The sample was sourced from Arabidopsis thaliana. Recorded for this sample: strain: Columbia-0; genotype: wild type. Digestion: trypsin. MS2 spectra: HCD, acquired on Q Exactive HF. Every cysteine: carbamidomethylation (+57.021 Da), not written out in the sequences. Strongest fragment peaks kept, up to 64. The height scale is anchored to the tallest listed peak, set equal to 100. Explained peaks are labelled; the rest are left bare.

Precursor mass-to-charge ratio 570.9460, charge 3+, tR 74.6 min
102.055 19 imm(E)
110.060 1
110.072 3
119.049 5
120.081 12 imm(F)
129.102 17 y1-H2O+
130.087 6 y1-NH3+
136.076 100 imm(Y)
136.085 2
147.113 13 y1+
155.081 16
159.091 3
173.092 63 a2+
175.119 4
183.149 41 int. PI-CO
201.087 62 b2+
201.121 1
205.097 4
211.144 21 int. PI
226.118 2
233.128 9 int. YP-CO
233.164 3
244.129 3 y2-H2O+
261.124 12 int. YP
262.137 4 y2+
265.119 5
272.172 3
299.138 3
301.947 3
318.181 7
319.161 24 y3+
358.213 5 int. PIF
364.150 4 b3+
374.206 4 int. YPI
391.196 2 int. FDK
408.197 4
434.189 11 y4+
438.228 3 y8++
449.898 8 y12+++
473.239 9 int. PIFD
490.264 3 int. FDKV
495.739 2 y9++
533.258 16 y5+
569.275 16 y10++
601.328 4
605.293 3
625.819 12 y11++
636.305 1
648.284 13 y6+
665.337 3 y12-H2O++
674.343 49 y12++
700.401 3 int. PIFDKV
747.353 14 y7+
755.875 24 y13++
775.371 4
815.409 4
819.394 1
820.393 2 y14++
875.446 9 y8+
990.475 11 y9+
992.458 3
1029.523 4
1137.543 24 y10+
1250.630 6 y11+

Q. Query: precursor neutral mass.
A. Using (m/z − 1.00728) × 3, the mass is 1709.816 Da.

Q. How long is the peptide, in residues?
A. It contains 15 residues.

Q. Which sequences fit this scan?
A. AEYPIFDKVDVN[Deamidated]GDK (near certain, 99%)